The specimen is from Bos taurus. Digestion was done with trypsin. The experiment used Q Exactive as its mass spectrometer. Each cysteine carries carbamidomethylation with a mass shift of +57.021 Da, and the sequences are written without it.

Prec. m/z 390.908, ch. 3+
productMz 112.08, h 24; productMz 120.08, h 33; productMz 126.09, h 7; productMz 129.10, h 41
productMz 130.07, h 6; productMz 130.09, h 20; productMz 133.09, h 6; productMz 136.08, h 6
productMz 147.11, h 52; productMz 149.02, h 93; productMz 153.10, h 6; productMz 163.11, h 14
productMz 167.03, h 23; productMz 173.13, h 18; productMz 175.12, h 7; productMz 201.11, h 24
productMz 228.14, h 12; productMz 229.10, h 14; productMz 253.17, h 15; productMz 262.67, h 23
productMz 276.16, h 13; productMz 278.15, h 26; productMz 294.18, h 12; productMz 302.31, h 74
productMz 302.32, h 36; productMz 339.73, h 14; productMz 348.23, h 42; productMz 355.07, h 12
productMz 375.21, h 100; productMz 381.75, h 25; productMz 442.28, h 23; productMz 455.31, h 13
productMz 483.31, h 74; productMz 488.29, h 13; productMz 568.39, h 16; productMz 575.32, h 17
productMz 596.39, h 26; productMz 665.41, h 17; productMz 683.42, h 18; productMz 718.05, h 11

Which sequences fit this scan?
LRVNISLPMK
Chance of being right: 99%

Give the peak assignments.
129.10	y1-H2O
130.09	y1-NH3
147.11	y1
253.17	b2-NH3
278.15	y2
375.21	y3
455.31	a4
483.31	b4
488.29	y4
568.39	a5
575.32	y5
596.39	b5
665.41	b6-H2O
683.42	b6

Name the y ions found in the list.
y1, y2, y3, y4 and y5.